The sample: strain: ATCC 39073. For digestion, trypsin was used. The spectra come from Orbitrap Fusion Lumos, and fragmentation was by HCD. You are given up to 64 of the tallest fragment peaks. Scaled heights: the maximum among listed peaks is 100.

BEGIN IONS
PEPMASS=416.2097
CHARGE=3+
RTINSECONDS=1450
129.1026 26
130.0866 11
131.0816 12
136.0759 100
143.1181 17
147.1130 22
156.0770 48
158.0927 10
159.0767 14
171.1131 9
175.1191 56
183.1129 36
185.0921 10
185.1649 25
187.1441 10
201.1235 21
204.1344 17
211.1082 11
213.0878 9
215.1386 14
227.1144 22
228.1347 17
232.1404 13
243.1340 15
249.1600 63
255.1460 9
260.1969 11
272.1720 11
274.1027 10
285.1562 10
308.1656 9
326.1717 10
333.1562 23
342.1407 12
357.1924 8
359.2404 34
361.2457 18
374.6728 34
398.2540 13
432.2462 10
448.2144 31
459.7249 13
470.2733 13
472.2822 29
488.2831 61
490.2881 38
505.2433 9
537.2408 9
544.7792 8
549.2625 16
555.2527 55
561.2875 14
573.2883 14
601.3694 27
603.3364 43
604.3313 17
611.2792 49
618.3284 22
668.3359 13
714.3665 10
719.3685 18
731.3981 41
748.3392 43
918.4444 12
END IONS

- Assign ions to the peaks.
  m/z 136.08: imm(Y)
m/z 175.12: y1
m/z 611.28: y5
m/z 748.34: y6
m/z 374.67: y6²⁺
m/z 448.21: y4
m/z 228.13: internal GGL
m/z 159.08: b2
m/z 573.29: y11²⁺
m/z 459.72: y8²⁺
m/z 918.44: y8
m/z 131.08: a2
m/z 274.10: internal GSE
m/z 285.16: internal GGLG
m/z 158.09: y1-NH3
m/z 544.78: y10²⁺

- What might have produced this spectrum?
  TGGLGIHYGSER (very high, 99%)

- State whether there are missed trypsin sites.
  None.